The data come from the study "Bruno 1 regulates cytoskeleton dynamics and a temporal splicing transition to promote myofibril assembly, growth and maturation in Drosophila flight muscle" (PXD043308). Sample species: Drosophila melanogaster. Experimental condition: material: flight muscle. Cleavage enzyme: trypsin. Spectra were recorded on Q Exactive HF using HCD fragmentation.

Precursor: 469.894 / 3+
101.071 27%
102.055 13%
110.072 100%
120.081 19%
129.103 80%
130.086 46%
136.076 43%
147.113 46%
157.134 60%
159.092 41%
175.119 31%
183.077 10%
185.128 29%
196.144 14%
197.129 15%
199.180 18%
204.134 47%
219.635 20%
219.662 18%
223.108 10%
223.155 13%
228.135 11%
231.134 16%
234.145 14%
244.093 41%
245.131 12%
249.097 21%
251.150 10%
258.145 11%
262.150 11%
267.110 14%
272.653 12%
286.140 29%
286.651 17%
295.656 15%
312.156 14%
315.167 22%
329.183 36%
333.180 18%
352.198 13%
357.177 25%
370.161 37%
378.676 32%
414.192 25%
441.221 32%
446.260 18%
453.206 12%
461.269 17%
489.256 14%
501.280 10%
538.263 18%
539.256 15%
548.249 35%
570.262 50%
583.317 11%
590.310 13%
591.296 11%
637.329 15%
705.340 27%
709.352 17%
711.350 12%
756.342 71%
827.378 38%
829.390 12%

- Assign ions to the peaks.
  H immonium at 110.072; y1-H2O at 129.103; a2 at 157.134; y2 at 204.134; y1-NH3 at 130.086; y1 at 147.113; y9++ at 548.249; b2 at 185.128; Q immonium at 101.071; y3-H2O at 315.167; b9++ at 538.263; y3 at 333.180; y4 at 446.260; E immonium at 102.055; y7 at 829.390; y5 at 583.317

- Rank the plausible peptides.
  IAQHEMDHLEGK (99%)

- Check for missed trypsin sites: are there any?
  No.

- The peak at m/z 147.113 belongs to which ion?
  The peak at m/z 147.113 comes from y1, that is, the last residue (K), charge 1+.

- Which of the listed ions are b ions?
  b2 and b9.